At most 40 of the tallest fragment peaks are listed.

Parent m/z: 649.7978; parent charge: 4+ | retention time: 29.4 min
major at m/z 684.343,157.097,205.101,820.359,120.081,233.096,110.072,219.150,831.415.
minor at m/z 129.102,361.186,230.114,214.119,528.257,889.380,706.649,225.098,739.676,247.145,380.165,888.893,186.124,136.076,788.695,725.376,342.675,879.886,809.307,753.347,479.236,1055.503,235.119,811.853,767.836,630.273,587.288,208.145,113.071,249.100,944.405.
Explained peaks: {"110.07": "Imm-H", "120.08": "Imm-F", "186.12": "internal VN-28", "205.10": "a2", "214.12": "internal VN", "219.15": "internal FV-28", "225.10": "internal SH", "233.10": "b2", "235.12": "internal HP", "247.15": "internal FV", "342.68": "y6^2+", "361.19": "internal FVN", "380.17": "b3", "479.24": "b4", "528.26": "y9^2+", "587.29": "y5", "684.34": "y6", "706.65": "y19^3+", "739.68": "y20^3+", "788.70": "y21^3+", "811.85": "y15-17^2+", "820.36": "y15^2+", "831.42": "y7", "879.89": "y16-18^2+", "888.89": "y16^2+", "944.41": "y17-17^2+", "1055.50": "y9"}
Potential peptides:
  TMFVNVQHPGEEGDSHFPNNSPR	fairly confident
Mods: none
Chemical formula: C111H162N34O37S
Calculated mass: 2595.1561 Da
Mass error: +2.3 ppm
Explained intensity: 75%
Backbone bonds with an ion: 9 of 22
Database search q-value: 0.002
Observed mass: 2595.162 Da
Order not shown by the fragments: T1-M2, N5-Q7, P9-D14, S15-H16, N19-R23

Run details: Enzyme used for proteolysis: trypsin. Data were collected with HCD fragmentation on Q Exactive.